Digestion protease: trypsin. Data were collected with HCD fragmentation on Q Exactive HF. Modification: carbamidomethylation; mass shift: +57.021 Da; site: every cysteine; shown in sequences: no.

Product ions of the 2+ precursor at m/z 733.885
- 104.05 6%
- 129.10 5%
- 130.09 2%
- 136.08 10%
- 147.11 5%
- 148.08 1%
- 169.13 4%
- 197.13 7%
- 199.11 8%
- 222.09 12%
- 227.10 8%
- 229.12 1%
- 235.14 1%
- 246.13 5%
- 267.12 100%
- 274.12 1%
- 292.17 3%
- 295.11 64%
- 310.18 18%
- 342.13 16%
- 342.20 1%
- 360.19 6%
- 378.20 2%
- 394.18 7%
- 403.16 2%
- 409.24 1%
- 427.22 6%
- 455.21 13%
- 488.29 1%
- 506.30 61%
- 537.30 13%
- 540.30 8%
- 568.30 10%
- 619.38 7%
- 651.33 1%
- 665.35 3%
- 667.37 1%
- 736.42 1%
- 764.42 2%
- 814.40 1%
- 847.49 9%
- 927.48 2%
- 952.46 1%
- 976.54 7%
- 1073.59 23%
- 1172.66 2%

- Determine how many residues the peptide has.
  Number of residues: 12.

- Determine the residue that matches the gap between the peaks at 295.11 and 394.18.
  The spacing of 99.07 matches valine (V), whose residue mass is 99.07.

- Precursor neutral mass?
  Evaluating 2 × (m/z − 1.00728) gives 1465.755 Da.

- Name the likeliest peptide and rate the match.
  MYVPEDLLPVYK
Probability: 0.99
Could also be: n/a

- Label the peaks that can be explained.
  104.05: immonium M
129.10: y1-H2O
130.09: y1-NH3
136.08: immonium Y
147.11: y1
169.13: internal VP-CO
197.13: internal VP
199.11: internal PE-CO
227.10: internal PE
229.12: internal DL
267.12: a2
292.17: y2-H2O
295.11: b2
310.18: y2
342.13: internal PED
342.20: internal DLL
360.19: internal YVP
394.18: b3
409.24: y3
455.21: internal PEDL
488.29: y4-H2O
506.30: y4
537.30: y9++
568.30: internal PEDLL
619.38: y5
665.35: internal PEDLLP
847.49: y7
976.54: y8
1073.59: y9
1172.66: y10

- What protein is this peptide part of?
  Pyridoxal kinase (PDXK, O00764), residues 126 to 137.

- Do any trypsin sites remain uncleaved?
  Missed sites: 0.

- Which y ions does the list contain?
  y1, y2, y3, y4, y5, y7, y8, y9 and y10.

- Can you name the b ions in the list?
  b2 and b3.